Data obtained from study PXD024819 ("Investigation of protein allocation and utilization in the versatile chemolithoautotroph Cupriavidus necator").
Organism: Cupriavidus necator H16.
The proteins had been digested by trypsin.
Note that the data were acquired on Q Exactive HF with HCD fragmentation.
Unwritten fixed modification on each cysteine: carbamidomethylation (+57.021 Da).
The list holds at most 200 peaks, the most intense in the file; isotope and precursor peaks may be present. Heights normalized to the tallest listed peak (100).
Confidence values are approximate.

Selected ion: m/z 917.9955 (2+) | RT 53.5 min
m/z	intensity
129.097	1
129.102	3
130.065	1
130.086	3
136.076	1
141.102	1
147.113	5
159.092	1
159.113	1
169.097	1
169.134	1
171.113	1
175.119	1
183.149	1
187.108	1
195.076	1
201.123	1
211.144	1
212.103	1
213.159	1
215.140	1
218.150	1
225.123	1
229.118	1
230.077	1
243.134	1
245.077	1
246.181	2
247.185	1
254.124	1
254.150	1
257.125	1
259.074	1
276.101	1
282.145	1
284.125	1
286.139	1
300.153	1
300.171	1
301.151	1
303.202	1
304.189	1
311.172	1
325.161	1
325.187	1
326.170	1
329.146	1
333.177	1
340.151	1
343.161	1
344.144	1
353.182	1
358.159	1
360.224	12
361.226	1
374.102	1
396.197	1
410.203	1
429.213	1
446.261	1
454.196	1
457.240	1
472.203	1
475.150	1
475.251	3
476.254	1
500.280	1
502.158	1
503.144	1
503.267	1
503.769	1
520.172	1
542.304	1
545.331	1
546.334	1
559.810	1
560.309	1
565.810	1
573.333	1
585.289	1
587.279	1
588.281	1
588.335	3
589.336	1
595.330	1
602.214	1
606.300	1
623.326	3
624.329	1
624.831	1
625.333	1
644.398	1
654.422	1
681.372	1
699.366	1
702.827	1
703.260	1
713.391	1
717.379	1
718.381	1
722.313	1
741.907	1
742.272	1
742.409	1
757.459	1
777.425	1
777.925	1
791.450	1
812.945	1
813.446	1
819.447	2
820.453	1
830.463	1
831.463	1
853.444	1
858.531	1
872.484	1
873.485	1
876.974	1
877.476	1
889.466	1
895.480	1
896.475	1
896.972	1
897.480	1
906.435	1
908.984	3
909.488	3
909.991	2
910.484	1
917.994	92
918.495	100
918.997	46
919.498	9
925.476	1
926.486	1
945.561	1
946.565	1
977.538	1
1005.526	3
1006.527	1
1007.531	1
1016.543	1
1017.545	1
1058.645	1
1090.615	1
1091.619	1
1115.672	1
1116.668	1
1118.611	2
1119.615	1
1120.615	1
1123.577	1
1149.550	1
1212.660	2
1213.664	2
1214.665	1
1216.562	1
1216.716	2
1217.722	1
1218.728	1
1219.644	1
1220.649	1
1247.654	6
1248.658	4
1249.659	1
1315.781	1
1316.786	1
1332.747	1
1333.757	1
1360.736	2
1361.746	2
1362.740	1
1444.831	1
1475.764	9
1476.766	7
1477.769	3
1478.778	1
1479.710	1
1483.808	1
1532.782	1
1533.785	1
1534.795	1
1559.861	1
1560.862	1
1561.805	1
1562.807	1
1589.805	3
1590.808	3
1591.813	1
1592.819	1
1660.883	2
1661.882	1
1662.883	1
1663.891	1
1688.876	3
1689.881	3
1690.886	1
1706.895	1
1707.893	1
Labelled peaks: y(1)-H2O (129.102); y(1)-NH3 (130.086); y(1) (147.113); imm. W (159.092); internal VA (171.113); internal ID-CO (201.123); internal LE-CO (215.140); internal LE-H2O (225.123); internal ID (229.118); internal DGG (230.077); internal LE (243.134); y(2) (246.181); y(2) M+1 (247.185); a(3) (254.150); internal AAGG (257.125); b(3) (282.145); internal IDG (286.139); internal WL (300.171); y(3) (303.202); a(4) (325.187); internal DGGV (329.146); internal EID-H2O (340.151); internal IDGG (343.161); b(4) (353.182); internal EID (358.159); y(4) (360.224); y(4) M+1 (361.226); b(5) (410.203); internal WLE (429.213); y(5)-H2O (457.240); y(5) (475.251); y(5) M+1 (476.254); b(10)++ (503.267); b(10)++ M+1 (503.769); b(11)++ (559.810); b(11)++ M+1 (560.309); y(6) (588.335); y(6) M+1 (589.336); a(7) (595.330); b(7)-NH3 (606.300); b(7) (623.326); b(7) M+1 (624.329); internal PVWLE (625.333); y(7)-H2O (699.366); y(13)++ (713.391); y(7) (717.379); y(7) M+1 (718.381); y(14)++ (741.907); y(14)++ M+1 (742.409); y(15)++ (777.425); y(15)++ M+1 (777.925); a(9) (791.450); y(16)++ (812.945); y(16)++ M+1 (813.446); b(9) (819.447); b(9) M+1 (820.453); y(8) (830.463); y(8) M+1 (831.463); precursor-H2O++ (908.984); precursor-H2O++ M+1 (909.488); precursor-H2O++ M+2 (909.991); precursor-H2O++ M+3 (910.484); precursor++ (917.994); precursor++ M+1 (918.495); precursor++ M+2 (918.997); precursor++ M+3 (919.498); a(10) (977.538); b(10) (1005.526); b(10) M+1 (1006.527); b(10) M+2 (1007.531); y(9) (1016.543); y(9) M+1 (1017.545); a(11) (1090.615); a(11) M+1 (1091.619); b(11) (1118.611); b(11) M+1 (1119.615); b(11) M+2 (1120.615); y(11) (1212.660); y(11) M+1 (1213.664); y(11) M+2 (1214.665); b(12) (1247.654); b(12) M+1 (1248.658); b(12) M+2 (1249.659); a(13) (1332.747); a(13) M+1 (1333.757); b(13) (1360.736); b(13) M+1 (1361.746); b(13) M+2 (1362.740); b(14) (1475.764); b(14) M+1 (1476.766); b(14) M+2 (1477.769); b(14) M+3 (1478.778); b(15) (1532.782); b(15) M+1 (1533.785); b(15) M+2 (1534.795); a(16) (1561.805); a(16) M+1 (1562.807); b(16) (1589.805); b(16) M+1 (1590.808); b(16) M+2 (1591.813); b(16) M+3 (1592.819); a(17) (1660.883); a(17) M+1 (1661.882); a(17) M+2 (1662.883); a(17) M+3 (1663.891); b(17) (1688.876); b(17) M+1 (1689.881); b(17) M+2 (1690.886)
ID: [-17.0265]-QVAAGGRPVWLEIDGGVK
Certainty: 99%
Error: +1.5 ppm
Matched intensity: 93%
Bond coverage: 14 of 17
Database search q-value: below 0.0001
From protein: Ribulose-phosphate 3-epimerase 2 (rpe2, Q04539)
Protein positions: 179-196
Protein's organism: Cupriavidus necator
Precursor neutral mass: 1833.976 Da
Order not fixed by the main ion series: Q1-V2, G6-R7, P8-V9